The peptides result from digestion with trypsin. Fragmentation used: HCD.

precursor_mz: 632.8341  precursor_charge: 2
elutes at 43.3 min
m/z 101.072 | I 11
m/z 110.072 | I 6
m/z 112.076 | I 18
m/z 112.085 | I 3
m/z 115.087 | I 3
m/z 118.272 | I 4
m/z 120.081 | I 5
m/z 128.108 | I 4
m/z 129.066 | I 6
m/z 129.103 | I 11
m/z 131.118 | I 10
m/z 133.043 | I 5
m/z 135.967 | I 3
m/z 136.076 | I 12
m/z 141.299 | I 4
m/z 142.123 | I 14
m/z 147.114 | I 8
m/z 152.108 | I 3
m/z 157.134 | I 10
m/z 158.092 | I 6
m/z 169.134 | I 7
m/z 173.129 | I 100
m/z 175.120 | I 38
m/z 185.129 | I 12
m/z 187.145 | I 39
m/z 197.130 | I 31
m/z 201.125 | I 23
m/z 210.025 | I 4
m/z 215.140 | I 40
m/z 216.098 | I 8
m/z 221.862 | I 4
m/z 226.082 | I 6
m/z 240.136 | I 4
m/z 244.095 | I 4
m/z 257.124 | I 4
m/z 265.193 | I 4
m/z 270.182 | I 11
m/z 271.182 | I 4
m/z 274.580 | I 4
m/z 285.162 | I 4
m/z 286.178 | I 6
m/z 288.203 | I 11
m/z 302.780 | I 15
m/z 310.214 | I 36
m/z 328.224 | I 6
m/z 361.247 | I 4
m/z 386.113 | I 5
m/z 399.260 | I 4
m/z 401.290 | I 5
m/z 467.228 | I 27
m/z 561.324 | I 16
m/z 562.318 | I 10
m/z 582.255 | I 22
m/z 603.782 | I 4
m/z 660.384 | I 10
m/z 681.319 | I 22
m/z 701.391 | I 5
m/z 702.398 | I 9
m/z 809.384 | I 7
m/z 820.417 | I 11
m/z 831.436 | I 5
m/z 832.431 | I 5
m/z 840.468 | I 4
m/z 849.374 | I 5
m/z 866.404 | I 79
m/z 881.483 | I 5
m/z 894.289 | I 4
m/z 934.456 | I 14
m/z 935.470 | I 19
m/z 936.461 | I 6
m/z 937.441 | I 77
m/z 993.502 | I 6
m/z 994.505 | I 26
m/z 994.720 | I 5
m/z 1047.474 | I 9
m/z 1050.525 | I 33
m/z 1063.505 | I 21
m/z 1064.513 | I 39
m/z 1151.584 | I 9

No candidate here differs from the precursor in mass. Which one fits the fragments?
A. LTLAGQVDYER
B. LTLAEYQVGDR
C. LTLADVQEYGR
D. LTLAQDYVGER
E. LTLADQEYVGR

Best fit: A
Matched b and y fragment ions: 12 for A, 8 for B, 8 for C, 8 for D and 9 for E.

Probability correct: 99%
Annotation:
866.404: y7+
937.441: y8+
215.140: b2+
187.145: a2+
175.120: y1+
310.214: b3-H2O+
1050.525: y9+
197.130: b2-H2O+
467.228: y3+
582.255: y4+
681.319: y5+
136.076: imm(Y)
185.129: int(LA)
101.072: imm(Q)
157.134: int(LA-CO)
1151.584: y10+
809.384: y6+
129.066: int(AG)
328.224: b3+
286.178: int(TLA)
158.092: y1-NH3+
849.374: y7-NH3+
399.260: b4+
257.124: int(AGQ)